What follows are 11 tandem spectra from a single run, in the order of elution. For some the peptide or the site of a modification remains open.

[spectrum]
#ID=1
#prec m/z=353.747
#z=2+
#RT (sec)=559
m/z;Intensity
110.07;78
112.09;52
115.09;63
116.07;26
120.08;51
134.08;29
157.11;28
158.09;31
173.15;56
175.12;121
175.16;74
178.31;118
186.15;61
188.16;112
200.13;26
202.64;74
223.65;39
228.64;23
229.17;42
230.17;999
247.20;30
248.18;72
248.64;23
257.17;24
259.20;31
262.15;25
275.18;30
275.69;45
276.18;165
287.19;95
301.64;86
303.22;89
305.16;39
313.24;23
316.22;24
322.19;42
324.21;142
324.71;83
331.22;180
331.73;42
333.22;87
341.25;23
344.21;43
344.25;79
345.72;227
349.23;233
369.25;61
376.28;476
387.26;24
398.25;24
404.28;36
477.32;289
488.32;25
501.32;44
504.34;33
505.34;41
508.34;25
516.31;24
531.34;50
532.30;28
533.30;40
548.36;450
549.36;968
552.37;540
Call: unknown

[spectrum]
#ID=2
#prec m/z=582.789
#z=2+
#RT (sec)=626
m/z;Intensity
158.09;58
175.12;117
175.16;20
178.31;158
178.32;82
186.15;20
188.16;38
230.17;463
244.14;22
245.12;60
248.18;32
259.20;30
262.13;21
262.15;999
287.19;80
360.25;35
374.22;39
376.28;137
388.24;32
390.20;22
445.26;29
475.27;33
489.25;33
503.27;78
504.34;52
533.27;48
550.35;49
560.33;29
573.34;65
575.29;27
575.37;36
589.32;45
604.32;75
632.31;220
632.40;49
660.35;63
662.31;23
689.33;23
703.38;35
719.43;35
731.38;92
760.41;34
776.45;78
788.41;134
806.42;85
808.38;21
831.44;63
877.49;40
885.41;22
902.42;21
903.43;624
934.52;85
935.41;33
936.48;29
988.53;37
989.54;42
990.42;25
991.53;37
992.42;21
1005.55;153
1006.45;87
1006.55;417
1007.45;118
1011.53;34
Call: (tmt)-GSEEVGDSR, fairly high, 95%
Interpreted peaks:
- y2, 262.15
- b7, 903.43
- whole tag, 230.17
- b4, 632.31
- b6, 788.41
- y1, 175.12
- b5, 731.38
- b1, 287.19
- b3, 503.27
- a4, 604.32
- y2-17, 245.12
- y1-17, 158.09
- y5, 533.27
- b2, 374.22
- a5, 703.38
- a3, 475.27
- a1, 259.20
- y6, 662.31
- b7-18, 885.41
- y2-18, 244.14

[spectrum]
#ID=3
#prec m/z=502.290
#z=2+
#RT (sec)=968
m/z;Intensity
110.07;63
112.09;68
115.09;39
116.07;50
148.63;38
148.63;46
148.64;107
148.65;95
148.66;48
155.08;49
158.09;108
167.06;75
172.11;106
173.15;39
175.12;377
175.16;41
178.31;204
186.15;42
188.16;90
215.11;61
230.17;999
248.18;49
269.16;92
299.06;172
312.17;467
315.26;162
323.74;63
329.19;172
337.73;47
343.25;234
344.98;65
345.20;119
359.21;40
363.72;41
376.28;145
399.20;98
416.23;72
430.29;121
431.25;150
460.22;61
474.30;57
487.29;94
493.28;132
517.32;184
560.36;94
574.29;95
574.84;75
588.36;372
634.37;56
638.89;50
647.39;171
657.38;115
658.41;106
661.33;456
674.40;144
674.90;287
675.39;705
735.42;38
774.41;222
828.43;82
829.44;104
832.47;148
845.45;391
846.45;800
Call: (tmt)-LSSASPGR, fairly high, 85%
Interpreted peaks:
- whole tag, 230.17
- b5, 675.39
- y3-17, 312.17
- y7, 661.33
- y1, 175.12
- b4, 588.36
- b1, 343.25
- b3, 517.32
- y3, 329.19
- a5, 647.39
- a1, 315.26
- precursor-18^2, 493.28
- b2, 430.29
- b5-18, 657.38
- y1-17, 158.09
- y4-17, 399.20
- y6, 574.29
- a4, 560.36
- y4, 416.23
- imm. R-17, 112.09
- y2-17, 215.11

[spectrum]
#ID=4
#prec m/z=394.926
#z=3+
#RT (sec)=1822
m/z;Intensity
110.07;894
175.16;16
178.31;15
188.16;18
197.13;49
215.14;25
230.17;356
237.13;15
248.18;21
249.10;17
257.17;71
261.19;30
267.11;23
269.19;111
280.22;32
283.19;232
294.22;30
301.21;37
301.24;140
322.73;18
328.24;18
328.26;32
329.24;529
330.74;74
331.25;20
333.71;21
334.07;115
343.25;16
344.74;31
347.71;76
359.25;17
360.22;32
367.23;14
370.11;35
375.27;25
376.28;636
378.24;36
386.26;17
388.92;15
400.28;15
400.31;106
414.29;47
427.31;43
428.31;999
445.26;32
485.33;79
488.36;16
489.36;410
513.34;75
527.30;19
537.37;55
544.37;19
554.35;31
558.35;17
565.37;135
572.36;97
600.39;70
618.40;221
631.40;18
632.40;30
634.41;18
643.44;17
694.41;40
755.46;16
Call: (tmt)-VNPGPLK(tmt), low, 50%
Interpreted peaks:
- y1, 376.28
- b1, 329.24
- y2, 489.36
- whole tag, 230.17
- a1, 301.24
- b5, 694.41
- y1-17, 359.25
- y4, 643.44
- precursor-18^3, 388.92

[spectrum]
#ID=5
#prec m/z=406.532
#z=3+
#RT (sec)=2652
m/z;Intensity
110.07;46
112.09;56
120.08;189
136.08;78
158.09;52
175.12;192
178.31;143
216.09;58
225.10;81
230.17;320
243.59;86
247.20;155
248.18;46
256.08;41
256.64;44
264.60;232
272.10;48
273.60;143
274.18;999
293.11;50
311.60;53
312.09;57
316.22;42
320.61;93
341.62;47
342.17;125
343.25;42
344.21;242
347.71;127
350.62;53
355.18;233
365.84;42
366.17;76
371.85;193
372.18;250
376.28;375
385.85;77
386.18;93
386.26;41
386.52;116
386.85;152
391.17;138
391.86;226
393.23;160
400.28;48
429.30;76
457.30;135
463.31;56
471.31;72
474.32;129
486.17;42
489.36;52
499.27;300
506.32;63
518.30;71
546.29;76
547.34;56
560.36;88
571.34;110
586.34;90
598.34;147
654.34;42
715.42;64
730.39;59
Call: none found

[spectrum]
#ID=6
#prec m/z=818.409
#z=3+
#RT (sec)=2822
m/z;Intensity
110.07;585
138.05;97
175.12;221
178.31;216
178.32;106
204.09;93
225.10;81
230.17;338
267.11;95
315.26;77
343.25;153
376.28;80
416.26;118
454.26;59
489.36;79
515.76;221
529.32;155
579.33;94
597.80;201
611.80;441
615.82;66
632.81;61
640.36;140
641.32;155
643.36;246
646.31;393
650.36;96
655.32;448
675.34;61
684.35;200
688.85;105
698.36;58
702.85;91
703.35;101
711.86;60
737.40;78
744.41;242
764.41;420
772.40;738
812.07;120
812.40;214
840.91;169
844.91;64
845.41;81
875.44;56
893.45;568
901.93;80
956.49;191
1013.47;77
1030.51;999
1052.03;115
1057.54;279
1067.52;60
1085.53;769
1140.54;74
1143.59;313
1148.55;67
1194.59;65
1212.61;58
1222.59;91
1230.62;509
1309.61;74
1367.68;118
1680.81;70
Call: unassigned
A peptide near this m/z would explain some peaks: (tmt)-IGENEPSEHSIHENAYGLAR (3+), giving y1 175.12, y4 416.26, b3 529.32, y5 579.33, b4 643.36, y6 650.36, y7 764.41, b5 772.40, y8 893.45, b7 956.49, y9 1030.51, b8 1085.53, y10 1143.59, b9 1222.59, y11 1230.62, y12 1367.68, y15 1680.81

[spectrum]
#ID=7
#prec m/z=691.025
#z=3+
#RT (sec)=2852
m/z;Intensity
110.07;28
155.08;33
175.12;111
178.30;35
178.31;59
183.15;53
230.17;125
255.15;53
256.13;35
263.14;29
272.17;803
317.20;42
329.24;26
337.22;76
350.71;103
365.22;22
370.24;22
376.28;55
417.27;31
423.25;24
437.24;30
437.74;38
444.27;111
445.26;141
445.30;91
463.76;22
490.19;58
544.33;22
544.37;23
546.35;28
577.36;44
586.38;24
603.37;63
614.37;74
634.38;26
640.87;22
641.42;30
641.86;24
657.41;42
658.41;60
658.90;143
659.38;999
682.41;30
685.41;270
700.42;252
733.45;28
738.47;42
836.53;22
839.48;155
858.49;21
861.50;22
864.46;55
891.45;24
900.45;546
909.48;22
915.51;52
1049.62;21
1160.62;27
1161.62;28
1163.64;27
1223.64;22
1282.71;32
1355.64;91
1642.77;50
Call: (tmt)-SQPPMRPSSLPGGYDPR, medium, 75%
Interpreted peaks:
- y2, 272.17
- b15^2, 900.45
- b2, 445.26
- whole tag, 230.17
- y1, 175.12
- PGGYD internal, 490.19
- y2-17, 255.15
- b1, 317.20
- a2, 417.27
- b15-18^2, 891.45
- b6^2, 463.76
- b6-17, 909.48

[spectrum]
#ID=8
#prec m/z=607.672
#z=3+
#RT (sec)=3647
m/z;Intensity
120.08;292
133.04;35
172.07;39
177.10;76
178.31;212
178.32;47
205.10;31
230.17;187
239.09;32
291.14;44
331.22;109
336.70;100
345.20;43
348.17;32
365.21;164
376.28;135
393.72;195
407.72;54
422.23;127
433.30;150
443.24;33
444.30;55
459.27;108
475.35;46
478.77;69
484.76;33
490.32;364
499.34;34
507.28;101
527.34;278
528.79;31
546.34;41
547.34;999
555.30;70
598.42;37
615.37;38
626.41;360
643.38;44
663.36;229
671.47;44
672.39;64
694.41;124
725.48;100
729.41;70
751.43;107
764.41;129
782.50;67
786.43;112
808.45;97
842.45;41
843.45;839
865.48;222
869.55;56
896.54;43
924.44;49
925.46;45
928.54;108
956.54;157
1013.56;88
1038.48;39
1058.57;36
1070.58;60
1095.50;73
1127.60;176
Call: unidentified
A peptide near this m/z would explain some peaks: (tmt)-TPVVVGNC(cam)TGFAVNR (3+), giving y4 459.27, b3 527.34, b4 626.41, y6 663.36, b5 725.48, y7 764.41, b6 782.50, b7 896.54, y8 924.44, y9 1038.48, y10 1095.50

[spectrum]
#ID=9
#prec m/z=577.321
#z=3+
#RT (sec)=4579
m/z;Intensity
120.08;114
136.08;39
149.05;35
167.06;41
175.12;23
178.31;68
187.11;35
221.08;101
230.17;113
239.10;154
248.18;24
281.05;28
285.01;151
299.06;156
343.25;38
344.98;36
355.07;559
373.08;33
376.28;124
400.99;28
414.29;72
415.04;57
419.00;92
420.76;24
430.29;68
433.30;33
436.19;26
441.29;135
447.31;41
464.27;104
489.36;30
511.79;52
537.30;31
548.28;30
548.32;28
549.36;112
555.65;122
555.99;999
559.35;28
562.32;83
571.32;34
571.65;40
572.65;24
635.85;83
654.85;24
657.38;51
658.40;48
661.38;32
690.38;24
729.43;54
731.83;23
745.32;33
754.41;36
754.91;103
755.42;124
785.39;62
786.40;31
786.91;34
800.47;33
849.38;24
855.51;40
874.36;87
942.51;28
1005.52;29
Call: unknown

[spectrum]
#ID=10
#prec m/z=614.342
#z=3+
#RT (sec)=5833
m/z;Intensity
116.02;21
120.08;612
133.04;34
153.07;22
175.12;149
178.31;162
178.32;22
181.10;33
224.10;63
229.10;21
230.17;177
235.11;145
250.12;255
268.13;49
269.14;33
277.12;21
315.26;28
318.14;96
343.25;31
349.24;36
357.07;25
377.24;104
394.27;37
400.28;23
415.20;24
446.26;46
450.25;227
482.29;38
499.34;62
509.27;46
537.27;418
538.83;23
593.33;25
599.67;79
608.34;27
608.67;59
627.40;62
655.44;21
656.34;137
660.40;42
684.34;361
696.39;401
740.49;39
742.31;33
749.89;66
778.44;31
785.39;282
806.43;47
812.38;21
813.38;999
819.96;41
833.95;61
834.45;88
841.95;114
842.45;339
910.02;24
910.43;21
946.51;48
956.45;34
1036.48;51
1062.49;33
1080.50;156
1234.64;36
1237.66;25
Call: unidentified

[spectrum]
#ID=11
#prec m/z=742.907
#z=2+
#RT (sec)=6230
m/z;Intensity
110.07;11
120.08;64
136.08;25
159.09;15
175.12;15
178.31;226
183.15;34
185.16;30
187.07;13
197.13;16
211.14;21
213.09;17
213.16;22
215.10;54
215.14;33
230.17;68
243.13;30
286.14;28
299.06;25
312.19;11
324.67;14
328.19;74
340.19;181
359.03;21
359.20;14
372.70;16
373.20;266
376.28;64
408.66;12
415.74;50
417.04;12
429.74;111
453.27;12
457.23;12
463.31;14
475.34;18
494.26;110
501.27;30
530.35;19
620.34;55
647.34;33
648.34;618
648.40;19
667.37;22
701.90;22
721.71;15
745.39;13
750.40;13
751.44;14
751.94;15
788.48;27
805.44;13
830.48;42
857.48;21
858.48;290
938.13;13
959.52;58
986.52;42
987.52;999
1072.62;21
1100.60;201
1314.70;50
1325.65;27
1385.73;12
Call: no reliable match

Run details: Species: Arabidopsis thaliana. Experimental condition: strain: Col-4; material: seedlings; genotype: wild type; medium: half-strength Murashige and Skoog, 1% sucrose, agar; fraction: 5. The enzyme used for digestion was trypsin. Instrument: Orbitrap Fusion Lumos (fragmentation by HCD).